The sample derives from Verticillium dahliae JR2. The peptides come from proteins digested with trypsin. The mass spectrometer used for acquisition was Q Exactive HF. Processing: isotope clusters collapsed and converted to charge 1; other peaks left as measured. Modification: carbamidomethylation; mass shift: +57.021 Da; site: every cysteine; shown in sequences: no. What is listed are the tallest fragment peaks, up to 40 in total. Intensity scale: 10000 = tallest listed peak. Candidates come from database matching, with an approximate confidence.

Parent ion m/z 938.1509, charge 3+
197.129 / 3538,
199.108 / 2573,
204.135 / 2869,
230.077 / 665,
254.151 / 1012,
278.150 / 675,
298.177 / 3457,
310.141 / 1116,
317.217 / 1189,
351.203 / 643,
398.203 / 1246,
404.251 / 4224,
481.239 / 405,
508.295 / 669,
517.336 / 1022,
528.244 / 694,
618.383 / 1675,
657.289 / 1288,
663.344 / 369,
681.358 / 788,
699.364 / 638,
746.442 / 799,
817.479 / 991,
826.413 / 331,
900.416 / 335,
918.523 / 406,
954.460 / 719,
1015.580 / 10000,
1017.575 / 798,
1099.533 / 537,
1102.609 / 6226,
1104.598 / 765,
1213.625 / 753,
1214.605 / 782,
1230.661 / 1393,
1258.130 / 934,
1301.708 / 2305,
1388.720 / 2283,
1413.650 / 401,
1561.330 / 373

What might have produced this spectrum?
  VPTPPDFAEKDNLSAQSPTAQTISIGK 99%

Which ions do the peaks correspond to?
197.13 -> b2 | 199.11 -> int PT | 204.14 -> y2 | 230.08 -> int DN | 298.18 -> b3 | 310.14 -> int PPD | 317.22 -> y3 | 398.20 -> int PTAQ | 404.25 -> y4 | 508.30 -> y10^2+ | 517.34 -> y5 | 528.24 -> int PPDFA | 618.38 -> y6 | 657.29 -> int PPDFAE | 746.44 -> y7 | 817.48 -> y8 | 918.52 -> y9 | 954.46 -> b9 | 1015.58 -> y10 | 1102.61 -> y11 | 1230.66 -> y12 | 1258.13 -> y24^2+ | 1301.71 -> y13

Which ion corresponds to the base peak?
Peak at m/z 1015.580, assigned y10: the last 10 residues (PTAQTISIGK), charge 1+.